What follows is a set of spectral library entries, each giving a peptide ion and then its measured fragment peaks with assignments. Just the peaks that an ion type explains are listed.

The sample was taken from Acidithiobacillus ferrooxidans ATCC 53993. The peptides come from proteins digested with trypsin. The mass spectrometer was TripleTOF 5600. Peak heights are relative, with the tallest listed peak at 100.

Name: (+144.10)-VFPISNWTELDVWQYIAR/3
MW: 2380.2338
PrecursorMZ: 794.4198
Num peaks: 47
120.080 7 Imm-F
136.075 6 Imm-Y
145.109 18 whole tag
159.091 68 Imm-W
175.118 16 y_1
216.183 9 a_1
229.125 15 y_2-NH3
231.098 10 int TE
244.176 25 b_1
246.154 11 y_2
264.136 8 int QY-CO
286.156 6 int VW
292.132 8 int QY
359.241 13 y_3
391.248 49 b_2
401.180 9 int DVW
405.212 6 int QYI
412.218 13 int PISN
414.217 9 int VWQ
459.208 9 int TELD
478.209 12 int WQY
488.299 14 b_3
505.282 8 y_4-NH3
522.302 34 y_4
529.246 8 int DVWQ
573.386 12 a_4
601.382 50 b_4
633.339 17 y_5-NH3
650.363 46 y_5
670.409 28 b_5-H2O
688.415 19 b_5
784.453 25 b_6-H2O
802.458 54 b_6
819.412 7 y_6-NH3
836.446 100 y_6
935.516 67 y_7
960.552 13 a_7
988.543 14 b_7
1050.541 79 y_8
1071.570 9 b_8-H2O
1163.624 50 y_9
1200.635 6 b_9-H2O
1218.634 8 b_9
1274.661 10 y_10-H2O
1292.672 42 y_10
1393.727 27 y_11
1446.755 9 b_11
Match probability: 99%

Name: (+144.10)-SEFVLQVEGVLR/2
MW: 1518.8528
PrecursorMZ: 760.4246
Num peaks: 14
120.079 31 Imm-F
145.111 39 whole tag
175.118 48 y_1
361.185 54 b_2
444.288 35 y_4
508.258 66 b_3
607.323 61 b_4
672.404 30 y_6
783.427 27 y_7-NH3
800.464 42 y_7
913.547 100 y_8
1012.624 46 y_9
1159.674 33 y_10
1288.724 37 y_11
Match probability: 99%